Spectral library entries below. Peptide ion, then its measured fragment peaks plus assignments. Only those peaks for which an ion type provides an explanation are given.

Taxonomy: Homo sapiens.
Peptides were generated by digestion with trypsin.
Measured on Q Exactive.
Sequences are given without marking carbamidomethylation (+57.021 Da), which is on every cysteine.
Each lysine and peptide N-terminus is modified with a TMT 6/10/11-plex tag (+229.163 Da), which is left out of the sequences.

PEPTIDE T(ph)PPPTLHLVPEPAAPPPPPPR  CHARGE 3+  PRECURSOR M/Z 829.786
110.071 100 immonium H
169.096 7 internal PA
175.118 4 y1
181.097 3 internal PT-H2O
195.112 7 internal PP
199.107 6 internal PT
223.154 3 internal LH-CO
227.102 9 internal PE
230.169 58 whole tag
240.133 6 internal PAA
251.150 5 internal LH
324.154 4 internal PEP
352.197 6 y3-NH3
379.221 5 y7++
411.183 31 b1
449.249 6 y4-NH3
466.278 5 y4
478.277 4 b7-H3PO4++
506.295 7 internal PPPTL
527.268 11 b7++
546.301 13 y5-NH3
563.329 9 y5
605.288 3 b3
643.353 11 y6-NH3
660.380 11 y6
705.412 4 b5-H3PO4
740.406 5 y7-NH3
757.432 23 y7
785.377 6 b5-H2O
803.388 5 b5
818.493 16 b6-H3PO4
898.458 13 b6-H2O
916.469 13 b6
996.558 17 y10
1222.652 41 y12
1321.722 5 y13
Estimated confidence: 99%